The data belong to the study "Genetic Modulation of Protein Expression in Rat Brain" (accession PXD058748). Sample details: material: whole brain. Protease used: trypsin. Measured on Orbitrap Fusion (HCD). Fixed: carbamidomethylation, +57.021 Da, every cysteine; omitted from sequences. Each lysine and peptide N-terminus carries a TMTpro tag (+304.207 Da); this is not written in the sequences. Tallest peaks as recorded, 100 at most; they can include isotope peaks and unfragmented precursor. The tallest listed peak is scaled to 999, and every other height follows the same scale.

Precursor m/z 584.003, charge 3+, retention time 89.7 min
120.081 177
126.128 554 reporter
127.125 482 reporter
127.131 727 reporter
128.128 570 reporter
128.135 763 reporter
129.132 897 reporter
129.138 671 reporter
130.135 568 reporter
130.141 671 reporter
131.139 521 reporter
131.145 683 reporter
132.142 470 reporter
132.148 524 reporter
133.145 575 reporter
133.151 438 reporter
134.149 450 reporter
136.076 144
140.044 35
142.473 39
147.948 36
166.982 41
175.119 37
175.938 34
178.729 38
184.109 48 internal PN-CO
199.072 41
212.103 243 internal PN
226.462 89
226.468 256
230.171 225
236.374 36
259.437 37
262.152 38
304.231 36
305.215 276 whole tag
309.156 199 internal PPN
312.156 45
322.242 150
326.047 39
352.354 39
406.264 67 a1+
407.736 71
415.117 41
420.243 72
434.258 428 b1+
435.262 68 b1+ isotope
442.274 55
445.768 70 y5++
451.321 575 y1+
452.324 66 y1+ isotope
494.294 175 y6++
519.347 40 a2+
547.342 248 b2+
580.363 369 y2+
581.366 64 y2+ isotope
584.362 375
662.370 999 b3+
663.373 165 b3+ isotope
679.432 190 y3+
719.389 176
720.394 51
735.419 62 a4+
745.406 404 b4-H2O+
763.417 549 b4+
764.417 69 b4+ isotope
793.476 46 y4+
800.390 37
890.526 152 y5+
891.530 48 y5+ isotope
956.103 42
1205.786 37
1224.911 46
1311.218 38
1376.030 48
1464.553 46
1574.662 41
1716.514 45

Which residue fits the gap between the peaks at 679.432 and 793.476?
Spacing 114.044 -> asparagine (N), residue mass 114.043.

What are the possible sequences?
ELDTPPNVEK
Assignment confidence: secure
Not ruled out: none in contention

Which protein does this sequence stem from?
Plexin-A3 (Plxna3, D3ZPX4), residues 1320 to 1329.

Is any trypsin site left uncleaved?
None present.

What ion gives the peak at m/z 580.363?
Identity of m/z 580.363: y2+ - the last 2 residues (EK), charge 1+.